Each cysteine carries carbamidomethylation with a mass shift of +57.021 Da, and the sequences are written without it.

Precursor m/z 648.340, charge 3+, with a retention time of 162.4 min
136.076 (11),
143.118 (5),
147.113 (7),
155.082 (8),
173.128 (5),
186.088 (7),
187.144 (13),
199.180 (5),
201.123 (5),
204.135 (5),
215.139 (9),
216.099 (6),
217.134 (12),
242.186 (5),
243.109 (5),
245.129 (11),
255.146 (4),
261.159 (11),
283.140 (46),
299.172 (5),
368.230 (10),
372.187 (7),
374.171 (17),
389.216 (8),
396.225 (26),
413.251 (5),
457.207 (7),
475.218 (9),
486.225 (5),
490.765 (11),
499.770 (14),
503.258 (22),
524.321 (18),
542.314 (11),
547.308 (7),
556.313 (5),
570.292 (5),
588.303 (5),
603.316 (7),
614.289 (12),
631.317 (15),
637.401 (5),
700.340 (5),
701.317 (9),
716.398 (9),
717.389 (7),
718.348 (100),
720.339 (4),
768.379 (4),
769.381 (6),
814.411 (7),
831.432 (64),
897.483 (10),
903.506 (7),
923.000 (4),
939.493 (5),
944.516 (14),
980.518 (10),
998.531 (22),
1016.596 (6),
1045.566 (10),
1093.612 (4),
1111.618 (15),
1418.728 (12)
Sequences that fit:
1. PGQLKPFETLLSQNQGGK with an M+1 precursor [probable, 90%]
Mods: none; Chemical formula: C86H140N24O27; Explained intensity: 85%; Species: Homo sapiens; Precursor neutral mass: 1941.998 Da (M+1 peak)
Peak labels:
ion	m/z
y7	718.348
y8	831.432
b3	283.140
b4	396.225
y5	503.258
b9	998.531
b5	524.321
int PFE	374.171
b10	1111.618
y6	631.317
b9²⁺	499.770
y9	944.516
int TL-CO	187.144
int PF-CO	217.134
y6-NH3	614.289
y13	1418.728
int PF	245.129
b9-H2O²⁺	490.765
y3	261.159
a4	368.230
y10	1045.566
b8	897.483
b9-H2O	980.518
y7-NH3	701.317
int TL	215.139
int PFET	475.218
y4	389.216
b2	155.082
int GQ	186.088
y8-NH3	814.411
y4-NH3	372.187
b10-H2O²⁺	547.308
y1	147.113
int SQ	216.099
int LS	201.123
y2	204.135
int LS-CO	173.128
int LK	242.186
b10²⁺	556.313
int PFETL	588.303
y7-H2O	700.340
int QN	243.109
int GQL	299.172
b10-H2O	1093.612
y17²⁺	923.000
a3	255.146

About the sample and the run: This one is from Homo sapiens. The sample: strain: OVISE; material: cultured cells; genotype: ARID1A mutant with tet-inducible wild-type ARID1A; treatment: doxycycline (ARID1A induction); dose: 1 µg/ml; time: 96 h; medium: RPMI 1640 with 10% fetal calf serum. Fragmentation mode: HCD.